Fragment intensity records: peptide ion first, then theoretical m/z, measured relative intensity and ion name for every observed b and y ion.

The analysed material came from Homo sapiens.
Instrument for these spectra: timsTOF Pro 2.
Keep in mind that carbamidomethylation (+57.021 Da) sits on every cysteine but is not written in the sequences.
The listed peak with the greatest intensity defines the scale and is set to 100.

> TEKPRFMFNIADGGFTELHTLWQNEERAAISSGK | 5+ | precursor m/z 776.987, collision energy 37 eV
576.287   100 = b9(2+)
581.297   73 = y11(2+)
1216.104   68 = y22(2+)
725.861   62 = b12(2+)
970.503   61 = y17(2+)
632.829   60 = b10(2+)
906.941   58 = b16(2+)
459.754   58 = y9(2+)
738.365   54 = y13(2+)
668.348   50 = b11(2+)
845.431   49 = y15(2+)
794.908   48 = y14(2+)
291.166   42 = y3
445.731   42 = b7(2+)
1037.524   36 = b8
1475.724   36 = y13
789.458   35 = y8
1203.599   32 = b21(2+)
1264.651   32 = b10
913.961   31 = y16(2+)
1161.586   26 = y11
890.455   19 = b7
612.346   5 = b5
1151.567   5 = b9

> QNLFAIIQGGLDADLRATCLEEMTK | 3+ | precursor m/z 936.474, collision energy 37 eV
1153.080   100 = y21(2+)
911.937   67 = y16(2+)
1061.019   61 = y19(2+)
733.853   56 = y12(2+)
356.193   54 = b3
508.244   46 = y4
243.109   45 = b2
687.382   45 = b6
940.448   44 = y17(2+)
574.298   43 = b5
379.201   41 = y3
949.510   40 = b18(2+)
1004.477   37 = y18(2+)
883.427   36 = y15(2+)
676.339   35 = y11(2+)
1226.614   35 = y22(2+)
985.547   34 = b9
1150.589   28 = b21(2+)
503.261   25 = b4
928.525   22 = b8
1117.561   21 = y20(2+)
1283.156   18 = y23(2+)
800.466   14 = b7
910.401   4 = y7

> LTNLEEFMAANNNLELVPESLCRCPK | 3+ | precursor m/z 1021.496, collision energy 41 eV
700.351   100 = b6
442.266   99 = b4
1043.014   97 = y18(2+)
1007.496   89 = y17(2+)
1120.534   88 = b10
1311.111   80 = y22(2+)
329.182   80 = b3
971.977   73 = y16(2+)
857.934   66 = y14(2+)
1108.535   66 = y19(2+)
1410.162   66 = b24(2+)
847.420   65 = b7
1182.069   65 = y20(2+)
571.309   62 = b5
1245.608   50 = y10
1246.590   33 = y21(2+)
1367.653   21 = y23(2+)
1330.146   7 = b23(2+)

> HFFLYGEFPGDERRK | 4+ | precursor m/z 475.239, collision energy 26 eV
595.799   100 = y10(2+)
502.767   87 = y8(2+)
567.289   52 = y9(2+)
429.233   49 = y7(2+)
545.287   48 = b4
733.873   48 = y12(2+)
598.282   40 = b10(2+)
352.196   37 = y5(2+)
588.358   33 = y4
677.331   31 = y11(2+)
285.135   29 = b2
432.203   26 = b3
708.350   26 = b5
765.372   26 = b6
894.414   22 = b7
857.459   21 = y7

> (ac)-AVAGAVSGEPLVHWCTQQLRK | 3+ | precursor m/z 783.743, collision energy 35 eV
919.970   100 = y15(2+)
876.454   78 = y14(2+)
969.504   56 = y16(2+)
412.219   55 = b5
511.287   49 = b6
783.422   44 = y12(2+)
847.943   44 = y13(2+)
303.214   43 = y2
628.819   41 = y9(2+)
933.493   40 = y7
1033.534   40 = y18(2+)
284.160   39 = b3
1005.023   37 = y17(2+)
1069.052   34 = y19(2+)
598.320   33 = b7
784.384   32 = b9
773.463   32 = y6
544.357   31 = y4
615.828   28 = b13(2+)
341.182   27 = b4
1355.700   23 = y10
1119.573   22 = y8
467.250   21 = y7(2+)
1256.632   15 = y9
903.436   4 = b17(2+)

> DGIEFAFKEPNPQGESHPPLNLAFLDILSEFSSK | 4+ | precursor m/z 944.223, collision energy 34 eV
597.288   100 = y5
684.320   95 = y6
567.777   85 = b10(2+)
1025.515   77 = y9
797.404   67 = y7
455.748   60 = y8(2+)
1245.108   56 = b23(2+)
286.140   55 = b3
562.251   54 = b5
1318.643   45 = b24(2+)
1320.669   44 = y24(2+)
910.488   42 = y8
1096.026   41 = b20(2+)
1356.705   39 = y12
1433.717   38 = y26(2+)
1209.590   34 = b22(2+)
908.451   33 = b8
1138.599   33 = y10
468.245   31 = y4
633.288   30 = b6
735.398   30 = y13(2+)
1248.589   28 = b11
1375.185   27 = b25(2+)
780.356   26 = b7
1285.667   25 = y11
1432.698   23 = b26(2+)
737.354   18 = b13(2+)
624.798   13 = b11(2+)
643.337   10 = y11(2+)
1153.048   9 = b21(2+)